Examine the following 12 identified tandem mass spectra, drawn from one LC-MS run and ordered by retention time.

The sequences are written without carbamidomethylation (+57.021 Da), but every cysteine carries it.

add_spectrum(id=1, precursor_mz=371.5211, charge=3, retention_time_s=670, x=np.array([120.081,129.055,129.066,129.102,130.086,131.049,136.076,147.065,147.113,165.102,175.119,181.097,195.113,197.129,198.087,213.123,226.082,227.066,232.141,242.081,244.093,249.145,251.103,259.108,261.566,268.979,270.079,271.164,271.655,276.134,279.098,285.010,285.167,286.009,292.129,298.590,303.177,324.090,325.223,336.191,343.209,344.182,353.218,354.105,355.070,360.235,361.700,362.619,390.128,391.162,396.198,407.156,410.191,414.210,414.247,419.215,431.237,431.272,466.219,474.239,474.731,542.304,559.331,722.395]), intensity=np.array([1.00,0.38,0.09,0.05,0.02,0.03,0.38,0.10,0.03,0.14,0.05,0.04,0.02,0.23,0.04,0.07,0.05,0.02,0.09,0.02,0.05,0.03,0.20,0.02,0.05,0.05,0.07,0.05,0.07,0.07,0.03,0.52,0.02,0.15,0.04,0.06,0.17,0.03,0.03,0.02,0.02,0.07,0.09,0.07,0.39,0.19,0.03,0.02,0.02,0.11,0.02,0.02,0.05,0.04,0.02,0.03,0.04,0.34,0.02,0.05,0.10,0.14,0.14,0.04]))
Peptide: FQDYQAGRK, near certain
Elemental formula: C49H73N15O15
Share of listed intensity explained: 50%
Taxon: Saccharomyces cerevisiae
Observed mass: 1111.541 Da
Annotation: imm F (120.08) | AG internal (129.07) | y1-H2O (129.10) | y1-NH3 (130.09) | imm Y (136.08) | y1 (147.11) | QD internal (244.09) | DY-CO internal (251.10) | b2-NH3 (259.11) | y5-NH3^2+ (271.66) | b2 (276.13) | DY internal (279.10) | AGR internal (285.17) | YQ internal (292.13) | y3-NH3 (343.21) | y3 (360.24) | y6^2+ (361.70) | b3 (391.16) | QDY internal (407.16) | y4-NH3 (414.25) | y7^2+ (419.22) | y4 (431.27) | y8-H2O^2+ (474.24) | y8-NH3^2+ (474.73) | y5-NH3 (542.30) | y5 (559.33) | y6 (722.40)

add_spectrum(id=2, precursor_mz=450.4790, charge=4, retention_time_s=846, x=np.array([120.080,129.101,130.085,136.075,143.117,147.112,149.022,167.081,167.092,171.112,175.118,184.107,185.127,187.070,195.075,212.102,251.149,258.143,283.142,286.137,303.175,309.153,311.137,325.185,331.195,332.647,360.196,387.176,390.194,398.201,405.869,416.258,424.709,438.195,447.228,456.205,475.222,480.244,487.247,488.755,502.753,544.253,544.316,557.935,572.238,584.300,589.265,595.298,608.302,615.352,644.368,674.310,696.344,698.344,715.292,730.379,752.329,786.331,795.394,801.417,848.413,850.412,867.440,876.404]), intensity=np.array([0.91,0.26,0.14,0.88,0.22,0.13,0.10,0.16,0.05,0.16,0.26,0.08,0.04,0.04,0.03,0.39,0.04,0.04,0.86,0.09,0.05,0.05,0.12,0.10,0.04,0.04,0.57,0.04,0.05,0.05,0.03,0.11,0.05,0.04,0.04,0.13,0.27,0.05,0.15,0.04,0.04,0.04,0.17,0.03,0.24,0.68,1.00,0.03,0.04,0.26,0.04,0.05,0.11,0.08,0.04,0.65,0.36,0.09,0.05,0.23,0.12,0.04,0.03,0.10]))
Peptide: KPNLHGYGHPNPPNEK, very likely
Elemental formula: C80H119N25O23
Share of listed intensity explained: 26%
Observed mass: 1797.887 Da
Annotation: y1-H2O (129.10) | y1-NH3 (130.09) | imm Y (136.08) | y1 (147.11) | y2-H2O (258.14) | PNP internal (309.15) | PNL internal (325.19) | y3 (390.19) | y7^2+ (398.20) | b11^3+ (405.87) | PPNE internal (438.20) | y4 (487.25) | b9^2+ (502.75) | y5 (584.30) | b11^2+ (608.30) | b13-H2O^2+ (696.34) | y6 (698.34) | y7 (795.39) | b8-NH3 (850.41) | b8 (867.44)
Likely also present: VADAQIQR, 2+, precursor 450.75. Ions: b2 (171.11) | y1 (175.12) | b3 (286.14) | y2 (303.18) | y3 (416.26) | y4 (544.32) | y5 (615.35) | y6 (730.38) | y7 (801.42)

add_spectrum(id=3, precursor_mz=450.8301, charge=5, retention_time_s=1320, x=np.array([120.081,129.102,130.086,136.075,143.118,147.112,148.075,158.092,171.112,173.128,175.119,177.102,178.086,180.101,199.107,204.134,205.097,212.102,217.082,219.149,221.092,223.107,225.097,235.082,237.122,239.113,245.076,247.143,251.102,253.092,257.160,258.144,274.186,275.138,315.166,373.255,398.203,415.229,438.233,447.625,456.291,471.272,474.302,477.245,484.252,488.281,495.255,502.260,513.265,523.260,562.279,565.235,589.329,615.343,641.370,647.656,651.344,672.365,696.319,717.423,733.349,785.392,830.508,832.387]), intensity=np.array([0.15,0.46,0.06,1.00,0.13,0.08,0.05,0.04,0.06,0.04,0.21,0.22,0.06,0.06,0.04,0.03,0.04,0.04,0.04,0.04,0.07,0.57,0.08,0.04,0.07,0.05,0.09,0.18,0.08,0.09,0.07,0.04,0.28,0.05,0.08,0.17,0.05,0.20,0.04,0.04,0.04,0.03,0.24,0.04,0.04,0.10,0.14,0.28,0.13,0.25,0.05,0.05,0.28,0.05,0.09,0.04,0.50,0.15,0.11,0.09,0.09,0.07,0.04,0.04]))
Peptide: KYGLSHDHTHDEIKDTVVR, very likely
Elemental formula: C97H152N30O32
Share of listed intensity explained: 32%
Taxon: Saccharomyces cerevisiae
Observed mass: 2249.114 Da
Annotation: imm Y (136.08) | y1-NH3 (158.09) | y1 (175.12) | y2-NH3 (257.16) | GLS internal (258.14) | y2 (274.19) | b2-NH3 (275.14) | y3 (373.26) | y11^3+ (438.23) | y4-H2O (456.29) | y8-H2O^2+ (471.27) | y4 (474.30) | y5 (589.33) | y6 (717.42) | y7 (830.51)

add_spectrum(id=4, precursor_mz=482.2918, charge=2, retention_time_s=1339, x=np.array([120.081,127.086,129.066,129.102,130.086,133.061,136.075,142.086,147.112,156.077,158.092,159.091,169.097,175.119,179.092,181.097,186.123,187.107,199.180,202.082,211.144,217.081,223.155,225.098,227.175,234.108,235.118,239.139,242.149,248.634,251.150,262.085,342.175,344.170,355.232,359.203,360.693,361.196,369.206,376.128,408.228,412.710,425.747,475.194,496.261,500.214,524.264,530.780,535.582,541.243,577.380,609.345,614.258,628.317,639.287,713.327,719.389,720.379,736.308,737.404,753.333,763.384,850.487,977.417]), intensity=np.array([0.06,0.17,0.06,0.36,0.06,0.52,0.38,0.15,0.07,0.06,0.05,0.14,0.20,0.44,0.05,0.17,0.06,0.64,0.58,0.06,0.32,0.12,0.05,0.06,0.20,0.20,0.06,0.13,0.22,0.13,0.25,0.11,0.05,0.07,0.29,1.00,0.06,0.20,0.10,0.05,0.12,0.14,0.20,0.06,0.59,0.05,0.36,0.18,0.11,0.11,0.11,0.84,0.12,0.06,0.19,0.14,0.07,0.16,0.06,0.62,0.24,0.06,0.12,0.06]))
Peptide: ILQLHPSR, near certain
Elemental formula: C43H74N14O11
Share of listed intensity explained: 48%
Taxon: Saccharomyces cerevisiae
Observed mass: 962.569 Da
Annotation: y1-NH3 (158.09) | y1 (175.12) | a2 (199.18) | LH-CO internal (223.16) | b2 (227.18) | HP internal (235.12) | LQ internal (242.15) | y4^2+ (248.63) | LH internal (251.15) | y3-NH3 (342.18) | b3 (355.23) | y3 (359.20) | y6-NH3^2+ (360.69) | y6^2+ (369.21) | y7^2+ (425.75) | y4 (496.26) | y5 (609.35) | y6-H2O (719.39) | y6-NH3 (720.38) | y6 (737.40) | y7 (850.49)

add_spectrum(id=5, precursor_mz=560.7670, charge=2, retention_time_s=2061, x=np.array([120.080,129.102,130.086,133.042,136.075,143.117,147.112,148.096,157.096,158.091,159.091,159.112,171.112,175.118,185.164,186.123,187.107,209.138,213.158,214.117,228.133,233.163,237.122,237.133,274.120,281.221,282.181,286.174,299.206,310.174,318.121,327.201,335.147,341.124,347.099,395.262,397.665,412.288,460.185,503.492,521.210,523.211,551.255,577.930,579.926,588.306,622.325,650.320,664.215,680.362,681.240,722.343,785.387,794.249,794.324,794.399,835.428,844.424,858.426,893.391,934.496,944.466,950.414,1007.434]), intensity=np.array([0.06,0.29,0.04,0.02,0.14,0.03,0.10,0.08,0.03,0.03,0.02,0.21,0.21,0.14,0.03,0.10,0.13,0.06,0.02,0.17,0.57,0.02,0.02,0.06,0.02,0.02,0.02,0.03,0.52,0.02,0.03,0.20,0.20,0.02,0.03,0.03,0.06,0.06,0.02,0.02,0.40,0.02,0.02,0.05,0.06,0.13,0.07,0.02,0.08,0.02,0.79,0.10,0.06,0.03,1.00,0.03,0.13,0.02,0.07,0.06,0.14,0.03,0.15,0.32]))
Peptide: LGGVLCGECR, near certain
Elemental formula: C44H77N15O15S2
Share of listed intensity explained: 71%
Taxon: Saccharomyces cerevisiae
Observed mass: 1119.519 Da
Annotation: GV-CO internal (129.10) | imm C(cam) (133.04) | a2 (143.12) | GV internal (157.10) | y1-NH3 (158.09) | b2 (171.11) | y1 (175.12) | VL-CO internal (185.16) | VL internal (213.16) | GGV internal (214.12) | b3 (228.13) | LC internal (274.12) | a4 (299.21) | y2-NH3 (318.12) | b4 (327.20) | y2 (335.15) | y5^2+ (341.12) | CGE internal (347.10) | y6^2+ (397.67) | LCGE internal (460.19) | y4 (521.21) | y5-NH3 (664.22) | y5 (681.24) | y6 (794.32) | y7 (893.39) | y8 (950.41) | y9 (1007.43)

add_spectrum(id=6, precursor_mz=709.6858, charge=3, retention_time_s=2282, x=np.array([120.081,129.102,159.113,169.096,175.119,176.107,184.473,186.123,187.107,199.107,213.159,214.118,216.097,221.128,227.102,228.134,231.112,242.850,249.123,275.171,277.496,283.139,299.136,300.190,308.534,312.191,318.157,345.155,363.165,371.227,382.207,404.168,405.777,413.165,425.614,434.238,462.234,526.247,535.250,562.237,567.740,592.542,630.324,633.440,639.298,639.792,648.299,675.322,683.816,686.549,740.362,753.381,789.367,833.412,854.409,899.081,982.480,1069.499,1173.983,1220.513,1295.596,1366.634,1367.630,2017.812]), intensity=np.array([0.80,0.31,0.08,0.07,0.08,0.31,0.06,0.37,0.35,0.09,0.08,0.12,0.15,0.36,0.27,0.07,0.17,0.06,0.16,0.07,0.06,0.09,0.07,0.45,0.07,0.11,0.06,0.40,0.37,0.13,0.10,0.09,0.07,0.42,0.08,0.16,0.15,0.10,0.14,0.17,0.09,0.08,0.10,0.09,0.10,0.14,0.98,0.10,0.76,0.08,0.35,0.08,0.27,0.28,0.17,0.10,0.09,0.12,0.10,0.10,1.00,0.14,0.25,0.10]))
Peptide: FTNVSVIAPESQGQHEQQK, near certain
Elemental formula: C91H143N27O32
Share of listed intensity explained: 73%
Taxon: Saccharomyces cerevisiae
Observed mass: 2126.036 Da
Annotation: imm F (120.08) | y1-H2O (129.10) | VS-CO internal (159.11) | AP internal (169.10) | NV-CO internal (186.12) | VS internal (187.11) | PE-CO internal (199.11) | VI internal (213.16) | NV internal (214.12) | TN internal (216.10) | a2 (221.13) | PE internal (227.10) | b2-H2O (231.11) | b2 (249.12) | y2 (275.17) | SVI internal (300.19) | b3-H2O (345.16) | b3 (363.17) | SVIA internal (371.23) | a4 (434.24) | b4 (462.23) | y9-H2O^2+ (526.25) | y9^2+ (535.25) | b6-H2O (630.32) | y11-H2O^2+ (639.30) | y11-NH3^2+ (639.79) | y11^2+ (648.30) | y12^2+ (683.82) | y13^2+ (740.36) | y15^2+ (833.41) | y7 (854.41) | y9 (1069.50) | y11 (1295.60) | y12 (1366.63)

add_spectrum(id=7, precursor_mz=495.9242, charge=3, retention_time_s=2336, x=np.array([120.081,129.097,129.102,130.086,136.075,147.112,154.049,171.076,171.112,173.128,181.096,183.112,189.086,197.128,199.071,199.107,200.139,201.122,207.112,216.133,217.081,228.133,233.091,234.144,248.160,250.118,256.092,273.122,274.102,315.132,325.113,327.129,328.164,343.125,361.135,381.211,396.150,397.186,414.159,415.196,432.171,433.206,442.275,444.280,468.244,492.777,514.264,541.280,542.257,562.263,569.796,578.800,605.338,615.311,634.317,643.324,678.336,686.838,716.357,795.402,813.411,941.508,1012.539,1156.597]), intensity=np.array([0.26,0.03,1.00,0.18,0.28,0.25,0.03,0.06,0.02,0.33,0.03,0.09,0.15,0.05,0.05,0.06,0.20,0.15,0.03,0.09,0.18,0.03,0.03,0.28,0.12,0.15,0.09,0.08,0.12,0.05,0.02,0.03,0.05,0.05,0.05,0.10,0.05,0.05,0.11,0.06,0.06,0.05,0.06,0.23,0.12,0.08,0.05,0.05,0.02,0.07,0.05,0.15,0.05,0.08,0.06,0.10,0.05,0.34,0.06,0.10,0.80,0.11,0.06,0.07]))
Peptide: ISEGSAKPTFSFSK, near certain
Elemental formula: C67H104N16O22
Share of listed intensity explained: 75%
Taxon: Saccharomyces cerevisiae
Observed mass: 1484.751 Da
Annotation: imm F (120.08) | y1-H2O (129.10) | y1-NH3 (130.09) | y1 (147.11) | PT-CO internal (171.11) | a2 (173.13) | PT-H2O internal (181.10) | b2-H2O (183.11) | SE-CO internal (189.09) | SE-H2O internal (199.07) | PT internal (199.11) | AK internal (200.14) | b2 (201.12) | y2-H2O (216.13) | SE internal (217.08) | y2 (234.14) | SEG-H2O internal (256.09) | SEG internal (274.10) | SEGS internal (361.14) | y3 (381.21) | PTFS internal (433.21) | y4 (468.24) | y10-H2O^2+ (541.28) | y11-H2O^2+ (569.80) | y11^2+ (578.80) | y5 (615.31) | y12-H2O^2+ (634.32) | y12^2+ (643.32) | y13^2+ (686.84) | y6 (716.36) | y7-H2O (795.40) | y7 (813.41) | y8 (941.51) | y9 (1012.54) | y11 (1156.60)

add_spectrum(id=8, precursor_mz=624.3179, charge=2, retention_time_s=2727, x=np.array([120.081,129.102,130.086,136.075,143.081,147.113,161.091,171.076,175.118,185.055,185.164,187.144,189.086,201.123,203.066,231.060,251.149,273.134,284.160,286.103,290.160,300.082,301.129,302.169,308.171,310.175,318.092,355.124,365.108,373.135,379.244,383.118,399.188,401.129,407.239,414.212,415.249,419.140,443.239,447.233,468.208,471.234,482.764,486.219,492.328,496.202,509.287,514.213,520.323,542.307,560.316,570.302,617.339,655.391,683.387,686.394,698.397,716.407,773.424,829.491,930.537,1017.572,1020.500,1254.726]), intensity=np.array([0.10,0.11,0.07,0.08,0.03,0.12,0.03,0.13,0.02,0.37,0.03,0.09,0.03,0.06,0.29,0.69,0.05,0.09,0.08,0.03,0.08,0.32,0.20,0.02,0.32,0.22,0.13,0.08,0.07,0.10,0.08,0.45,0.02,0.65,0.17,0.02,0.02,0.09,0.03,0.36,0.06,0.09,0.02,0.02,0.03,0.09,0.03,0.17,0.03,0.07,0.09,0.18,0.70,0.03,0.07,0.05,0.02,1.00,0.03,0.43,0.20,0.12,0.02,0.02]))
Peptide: DDSTIVGLHYK, near certain
Elemental formula: C55H86N14O19
Share of listed intensity explained: 76%
Observed mass: 1246.621 Da
Annotation: y1-H2O (129.10) | y1-NH3 (130.09) | imm Y (136.08) | y1 (147.11) | ST-CO internal (161.09) | ST-H2O internal (171.08) | ST internal (189.09) | a2 (203.07) | b2 (231.06) | LH internal (251.15) | HY-CO internal (273.13) | STI-H2O internal (284.16) | b3-H2O (300.08) | HY internal (301.13) | STI internal (302.17) | GLH internal (308.17) | y2 (310.18) | b3 (318.09) | b4-H2O (401.13) | VGLH internal (407.24) | LHY internal (414.21) | y7^2+ (415.25) | b4 (419.14) | y3 (447.23) | GLHY internal (471.23) | y9^2+ (509.29) | b5-H2O (514.21) | y4-H2O (542.31) | y4 (560.32) | y5 (617.34) | y6 (716.41) | y7 (829.49) | y8 (930.54) | y9 (1017.57)

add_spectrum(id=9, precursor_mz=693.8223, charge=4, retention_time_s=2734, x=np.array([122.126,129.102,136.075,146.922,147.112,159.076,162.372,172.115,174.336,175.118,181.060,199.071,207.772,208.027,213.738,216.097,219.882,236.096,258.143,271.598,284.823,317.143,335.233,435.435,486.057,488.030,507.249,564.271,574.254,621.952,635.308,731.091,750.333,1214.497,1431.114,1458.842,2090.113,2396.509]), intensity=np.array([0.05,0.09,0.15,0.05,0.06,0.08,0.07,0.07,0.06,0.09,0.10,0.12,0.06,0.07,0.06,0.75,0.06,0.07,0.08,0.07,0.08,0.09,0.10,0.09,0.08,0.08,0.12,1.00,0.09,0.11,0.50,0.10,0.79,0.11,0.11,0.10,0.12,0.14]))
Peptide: SQTSQTCSEEHKYVIMIDAGSTGSR, very likely
Elemental formula: C112H182N34O44S2
Share of listed intensity explained: 61%
Taxon: Saccharomyces cerevisiae
Observed mass: 2771.260 Da
Annotation: imm Y (136.08) | TG internal (159.08) | y1 (175.12) | b2-NH3 (199.07) | b2 (216.10) | b3 (317.14) | y5 (507.25) | y6 (564.27) | y7 (635.31) | y8 (750.33)

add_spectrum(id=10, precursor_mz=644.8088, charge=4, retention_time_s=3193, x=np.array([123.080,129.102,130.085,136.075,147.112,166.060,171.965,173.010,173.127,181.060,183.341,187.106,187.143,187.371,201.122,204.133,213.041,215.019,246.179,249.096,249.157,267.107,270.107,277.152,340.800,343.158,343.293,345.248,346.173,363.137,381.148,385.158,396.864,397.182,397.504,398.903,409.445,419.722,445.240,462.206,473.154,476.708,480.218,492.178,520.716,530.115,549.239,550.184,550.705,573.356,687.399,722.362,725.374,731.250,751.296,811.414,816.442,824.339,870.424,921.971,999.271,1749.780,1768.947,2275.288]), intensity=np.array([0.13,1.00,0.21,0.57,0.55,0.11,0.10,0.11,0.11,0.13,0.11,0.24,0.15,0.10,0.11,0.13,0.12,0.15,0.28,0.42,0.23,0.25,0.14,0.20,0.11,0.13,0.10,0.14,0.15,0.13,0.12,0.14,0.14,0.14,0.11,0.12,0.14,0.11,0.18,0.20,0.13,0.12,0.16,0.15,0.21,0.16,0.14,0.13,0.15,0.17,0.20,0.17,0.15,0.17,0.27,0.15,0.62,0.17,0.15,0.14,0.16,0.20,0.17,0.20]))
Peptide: EHNVSDSADTAYKNDIENIDVVK, near certain
Elemental formula: C108H170N30O43
Share of listed intensity explained: 53%
Taxon: Saccharomyces cerevisiae
Observed mass: 2575.206 Da
Annotation: y1-H2O (129.10) | y1-NH3 (130.09) | imm Y (136.08) | y1 (147.11) | y3^2+ (173.13) | VS internal (187.11) | y2 (246.18) | b2-H2O (249.10) | b2 (267.11) | NDI internal (343.16) | y3 (345.25) | b3-H2O (363.14) | b3 (381.15) | b7^2+ (385.16) | b4-H2O (462.21) | b4 (480.22) | b5-H2O (549.24) | y5 (573.36) | y6 (687.40) | y12^2+ (725.37) | b7-H2O (751.30) | y14^2+ (811.41) | y7 (816.44) | b15^2+ (824.34)

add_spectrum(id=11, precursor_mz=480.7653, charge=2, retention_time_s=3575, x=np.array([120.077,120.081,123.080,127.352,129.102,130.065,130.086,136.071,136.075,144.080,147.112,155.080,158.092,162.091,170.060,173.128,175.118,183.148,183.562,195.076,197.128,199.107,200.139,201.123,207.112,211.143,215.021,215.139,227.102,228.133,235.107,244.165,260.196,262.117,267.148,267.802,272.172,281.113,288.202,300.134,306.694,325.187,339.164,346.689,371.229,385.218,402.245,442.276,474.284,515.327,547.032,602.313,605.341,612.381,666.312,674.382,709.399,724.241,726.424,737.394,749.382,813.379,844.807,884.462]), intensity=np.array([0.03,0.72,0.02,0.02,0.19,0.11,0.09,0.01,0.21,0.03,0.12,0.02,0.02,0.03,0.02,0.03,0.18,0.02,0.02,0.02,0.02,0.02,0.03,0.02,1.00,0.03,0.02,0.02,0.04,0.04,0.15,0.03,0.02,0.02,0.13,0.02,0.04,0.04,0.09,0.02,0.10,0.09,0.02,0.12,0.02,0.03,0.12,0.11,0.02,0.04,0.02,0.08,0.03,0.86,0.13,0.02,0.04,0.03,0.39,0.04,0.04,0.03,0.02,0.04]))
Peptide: SFNPLNLR, near certain
Elemental formula: C43H69N13O12
Share of listed intensity explained: 64%
Taxon: Saccharomyces cerevisiae
Observed mass: 959.516 Da
Annotation: imm F (120.08) | y1-NH3 (158.09) | y1 (175.12) | PL-CO internal (183.15) | LN-CO internal (200.14) | a2 (207.11) | PL internal (211.14) | LN internal (228.13) | b2 (235.11) | FN internal (262.12) | y2 (288.20) | y5^2+ (306.69) | NPL internal (325.19) | y3-NH3 (385.22) | y3 (402.25) | y4 (515.33) | y5 (612.38) | y6-NH3 (709.40) | y6 (726.42)

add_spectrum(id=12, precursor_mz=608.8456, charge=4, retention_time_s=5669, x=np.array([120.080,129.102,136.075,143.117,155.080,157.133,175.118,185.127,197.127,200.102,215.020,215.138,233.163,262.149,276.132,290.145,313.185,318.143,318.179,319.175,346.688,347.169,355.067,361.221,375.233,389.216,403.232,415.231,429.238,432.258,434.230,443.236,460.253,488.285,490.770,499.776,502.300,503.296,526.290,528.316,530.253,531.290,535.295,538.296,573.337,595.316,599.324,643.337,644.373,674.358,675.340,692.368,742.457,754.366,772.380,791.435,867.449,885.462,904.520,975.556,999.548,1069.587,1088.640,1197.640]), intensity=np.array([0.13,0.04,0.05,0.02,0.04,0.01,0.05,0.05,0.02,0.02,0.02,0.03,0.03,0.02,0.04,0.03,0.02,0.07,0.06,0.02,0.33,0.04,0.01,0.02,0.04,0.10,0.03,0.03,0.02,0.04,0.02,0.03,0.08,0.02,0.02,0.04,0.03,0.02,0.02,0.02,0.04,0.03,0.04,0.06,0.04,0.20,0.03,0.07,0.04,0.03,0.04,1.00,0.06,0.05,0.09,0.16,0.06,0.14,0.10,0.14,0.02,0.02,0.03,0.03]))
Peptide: EIKDASAGLLAAGFIAIVPGYISR, near certain
Elemental formula: C112H182N28O32
Share of listed intensity explained: 82%
Taxon: Saccharomyces cerevisiae
Observed mass: 2431.353 Da
Annotation: imm F (120.08) | imm Y (136.08) | PG internal (155.08) | LA-CO internal (157.13) | y1 (175.12) | LA internal (185.13) | VP internal (197.13) | AAG internal (200.10) | a2 (215.14) | y2 (262.15) | AGF internal (276.13) | LAAG internal (313.19) | PGY internal (318.14) | GFI internal (318.18) | y6^2+ (346.69) | AAGF internal (347.17) | y3 (375.23) | AGFI internal (389.22) | b9-H2O^2+ (434.23) | b9^2+ (443.24) | y9^2+ (488.29) | b10-H2O^2+ (490.77) | b10^2+ (499.78) | b11-H2O^2+ (526.29) | b11^2+ (535.30) | y4 (538.30) | y5 (595.32) | b13^2+ (599.32) | y6-H2O (674.36) | y6-NH3 (675.34) | y6 (692.37) | b8-H2O (754.37) | b8 (772.38) | y7 (791.44) | b9-H2O (867.45) | b9 (885.46) | y8 (904.52) | y9 (975.56) | b11 (1069.59) | y10 (1088.64) | b13 (1197.64)

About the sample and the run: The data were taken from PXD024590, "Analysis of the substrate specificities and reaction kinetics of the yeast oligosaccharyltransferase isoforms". The sample derives from Saccharomyces cerevisiae. Recorded for this sample: strain: BY4742 derivative; material: purified oligosaccharyltransferase complex; genotype: OST3 complex only (ost6 deletion, OST3 overexpression, OST4-1D4 tag); extract: tryptic peptides, EndoH deglycosylated. Digestion of the proteins employed trypsin. The instrument was Q Exactive, and the fragmentation method was HCD.